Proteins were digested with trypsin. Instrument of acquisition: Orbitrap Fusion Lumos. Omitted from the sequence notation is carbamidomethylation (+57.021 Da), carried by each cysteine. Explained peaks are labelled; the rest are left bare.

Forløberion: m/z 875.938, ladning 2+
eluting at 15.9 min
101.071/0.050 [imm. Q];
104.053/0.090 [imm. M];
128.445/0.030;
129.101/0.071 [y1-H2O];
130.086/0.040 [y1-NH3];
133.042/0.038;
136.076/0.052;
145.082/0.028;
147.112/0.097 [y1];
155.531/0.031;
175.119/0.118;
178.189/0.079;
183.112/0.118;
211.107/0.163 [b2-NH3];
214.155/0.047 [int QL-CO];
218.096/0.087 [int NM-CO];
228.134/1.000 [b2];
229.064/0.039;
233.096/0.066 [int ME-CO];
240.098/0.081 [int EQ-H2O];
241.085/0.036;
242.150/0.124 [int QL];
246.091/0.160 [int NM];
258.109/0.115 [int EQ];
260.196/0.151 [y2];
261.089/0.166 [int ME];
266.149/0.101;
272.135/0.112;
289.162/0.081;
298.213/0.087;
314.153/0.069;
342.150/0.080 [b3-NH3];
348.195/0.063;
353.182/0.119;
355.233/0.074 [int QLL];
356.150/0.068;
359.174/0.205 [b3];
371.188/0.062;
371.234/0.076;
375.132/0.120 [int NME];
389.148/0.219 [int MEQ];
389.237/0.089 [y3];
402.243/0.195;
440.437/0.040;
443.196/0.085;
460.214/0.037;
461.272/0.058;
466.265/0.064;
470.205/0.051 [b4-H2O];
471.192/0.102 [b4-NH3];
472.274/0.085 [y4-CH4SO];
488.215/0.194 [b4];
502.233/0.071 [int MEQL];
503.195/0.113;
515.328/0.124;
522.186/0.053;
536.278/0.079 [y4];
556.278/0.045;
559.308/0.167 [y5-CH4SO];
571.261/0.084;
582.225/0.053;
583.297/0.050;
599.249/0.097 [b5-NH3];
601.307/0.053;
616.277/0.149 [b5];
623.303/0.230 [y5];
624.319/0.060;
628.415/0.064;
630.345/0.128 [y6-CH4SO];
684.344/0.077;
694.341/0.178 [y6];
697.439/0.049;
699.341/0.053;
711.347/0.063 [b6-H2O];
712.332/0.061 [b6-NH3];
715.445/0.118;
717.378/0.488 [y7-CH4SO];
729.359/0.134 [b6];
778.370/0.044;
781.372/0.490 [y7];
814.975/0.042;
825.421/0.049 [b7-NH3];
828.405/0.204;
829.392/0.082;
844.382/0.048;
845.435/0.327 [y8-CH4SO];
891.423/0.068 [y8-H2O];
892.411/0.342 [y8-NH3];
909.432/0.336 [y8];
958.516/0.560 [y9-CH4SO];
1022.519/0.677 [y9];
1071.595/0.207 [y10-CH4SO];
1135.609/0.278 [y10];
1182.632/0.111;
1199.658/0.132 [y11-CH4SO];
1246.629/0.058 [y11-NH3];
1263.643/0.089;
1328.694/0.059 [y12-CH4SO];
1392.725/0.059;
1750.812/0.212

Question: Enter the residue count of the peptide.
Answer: Its length is 15 residues.

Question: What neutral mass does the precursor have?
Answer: 1749.861 Da, obtained as 2 × (m/z − 1.00728).

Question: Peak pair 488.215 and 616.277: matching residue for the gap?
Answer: Observed 128.062, residue mass 128.059, matched to glutamine (Q).

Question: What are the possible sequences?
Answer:
1) LNMEQLLQSASM(ox)ELK [very strong, 99%]

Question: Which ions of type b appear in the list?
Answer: b2, b3, b4, b5 and b6.

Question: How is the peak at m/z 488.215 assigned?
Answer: You are looking at b4 at m/z 488.215, which corresponds to the first 4 residues (LNME), charge 1+.